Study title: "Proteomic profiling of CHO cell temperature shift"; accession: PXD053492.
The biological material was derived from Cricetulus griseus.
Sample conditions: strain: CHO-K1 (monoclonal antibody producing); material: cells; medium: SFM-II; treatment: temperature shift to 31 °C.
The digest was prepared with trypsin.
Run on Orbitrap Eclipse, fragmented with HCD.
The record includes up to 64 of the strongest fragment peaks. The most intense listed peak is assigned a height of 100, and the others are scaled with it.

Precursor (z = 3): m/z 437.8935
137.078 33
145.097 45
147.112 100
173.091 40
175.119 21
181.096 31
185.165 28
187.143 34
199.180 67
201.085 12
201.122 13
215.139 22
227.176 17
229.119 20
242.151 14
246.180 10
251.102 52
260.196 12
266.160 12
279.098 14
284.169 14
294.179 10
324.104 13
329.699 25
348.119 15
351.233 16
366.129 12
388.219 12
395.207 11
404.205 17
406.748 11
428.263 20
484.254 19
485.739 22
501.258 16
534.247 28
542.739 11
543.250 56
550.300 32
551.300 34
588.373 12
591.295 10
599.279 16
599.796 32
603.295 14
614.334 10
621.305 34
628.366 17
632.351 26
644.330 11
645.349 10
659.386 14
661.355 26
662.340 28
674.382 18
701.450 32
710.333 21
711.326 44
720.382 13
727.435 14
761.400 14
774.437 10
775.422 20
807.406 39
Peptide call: ILDYSVHAEHK 0.99
Monoisotopic mass: 1310.6619 Da
Mass error: -2.5 ppm
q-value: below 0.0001
Order taken from the database: A8-E9
Identified fragments: 147.112: y1, 199.180: a2, 543.250: y9++, 807.406: y7, 621.305: y5, 599.796: y10++, 534.247: y9-H2O++, 485.739: y8++, 484.254: y4, 227.176: b2, 404.205: y7++, 348.119: int. DYS-H2O, 284.169: y2, 603.295: y5-H2O, 720.382: y6, 366.129: int. DYS, 266.160: y2-H2O, 395.207: y3-H2O